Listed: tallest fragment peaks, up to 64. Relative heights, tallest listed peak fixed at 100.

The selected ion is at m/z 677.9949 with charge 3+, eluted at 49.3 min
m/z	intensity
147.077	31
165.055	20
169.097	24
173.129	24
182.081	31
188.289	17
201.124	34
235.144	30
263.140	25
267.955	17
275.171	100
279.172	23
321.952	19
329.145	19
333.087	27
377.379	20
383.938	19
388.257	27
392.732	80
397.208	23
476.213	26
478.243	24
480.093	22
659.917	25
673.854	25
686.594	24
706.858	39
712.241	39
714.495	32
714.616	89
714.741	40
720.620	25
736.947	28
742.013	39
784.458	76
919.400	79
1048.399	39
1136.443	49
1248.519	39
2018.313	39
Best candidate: ISSGKSDDEVDDPAVELKQ
Match probability: 90%
Mods: none | Chemical formula: C84H138N22O36 | Precursor error: -0.8 ppm | Explained intensity: 36% | Bond coverage: 6 of 18 | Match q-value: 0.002 | Taxon: Homo sapiens | Residues whose order the peaks leave open: I1-S2, S3-E9, V10-D12, P13-E16
Labelled peaks:
147.077	31	y1
165.055	20	?
169.097	24	?
173.129	24	a2
182.081	31	?
188.289	17	?
201.124	34	b2
235.144	30	?
263.140	25	?
267.955	17	?
275.171	100	y2
279.172	23	?
321.952	19	?
329.145	19	?
333.087	27	?
377.379	20	?
383.938	19	?
388.257	27	y3
392.732	80	y7^2+
397.208	23	internal-PAVE
476.213	26	?
478.243	24	?
480.093	22	?
659.917	25	?
673.854	25	?
686.594	24	?
706.858	39	?
712.241	39	?
714.495	32	?
714.616	89	?
714.741	40	?
720.620	25	?
736.947	28	?
742.013	39	?
784.458	76	y7
919.400	79	b9
1048.399	39	?
1136.443	49	?
1248.519	39	b12
2018.313	39	?

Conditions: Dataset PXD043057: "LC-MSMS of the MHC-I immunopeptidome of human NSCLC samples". The sample was sourced from Homo sapiens. Enzyme: none (no digestion step). The mass spectrometer was orbitrap.